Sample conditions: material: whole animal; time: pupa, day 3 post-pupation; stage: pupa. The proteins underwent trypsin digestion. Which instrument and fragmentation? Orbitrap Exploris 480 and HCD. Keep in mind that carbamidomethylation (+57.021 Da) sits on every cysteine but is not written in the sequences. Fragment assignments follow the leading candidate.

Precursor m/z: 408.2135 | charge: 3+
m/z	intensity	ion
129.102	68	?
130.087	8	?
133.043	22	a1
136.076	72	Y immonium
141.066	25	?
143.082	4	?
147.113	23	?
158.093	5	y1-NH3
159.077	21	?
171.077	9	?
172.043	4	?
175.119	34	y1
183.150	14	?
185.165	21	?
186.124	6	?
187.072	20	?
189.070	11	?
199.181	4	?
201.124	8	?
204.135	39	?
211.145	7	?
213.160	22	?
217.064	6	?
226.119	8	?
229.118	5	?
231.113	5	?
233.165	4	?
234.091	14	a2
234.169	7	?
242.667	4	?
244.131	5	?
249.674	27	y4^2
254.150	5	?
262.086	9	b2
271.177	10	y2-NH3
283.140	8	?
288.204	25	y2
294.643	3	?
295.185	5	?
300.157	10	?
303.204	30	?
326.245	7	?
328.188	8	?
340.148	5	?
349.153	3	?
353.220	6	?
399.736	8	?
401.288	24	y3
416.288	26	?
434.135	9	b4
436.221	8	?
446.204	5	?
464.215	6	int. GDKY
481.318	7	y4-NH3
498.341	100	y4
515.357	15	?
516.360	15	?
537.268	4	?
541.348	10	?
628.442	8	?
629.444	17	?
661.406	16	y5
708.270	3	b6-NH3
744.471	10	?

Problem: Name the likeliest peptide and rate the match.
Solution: CTGDKYPILR
Chance of being right: 99%

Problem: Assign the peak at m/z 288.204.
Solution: m/z 288.204 corresponds to y2, i.e. the last 2 residues (LR), charge 1+.

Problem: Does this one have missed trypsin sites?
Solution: 1; cleavage was missed after K5.

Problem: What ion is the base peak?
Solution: Assignment for m/z 498.341: y4, i.e. the last 4 residues (PILR), charge 1+.

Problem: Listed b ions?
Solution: b2 and b4.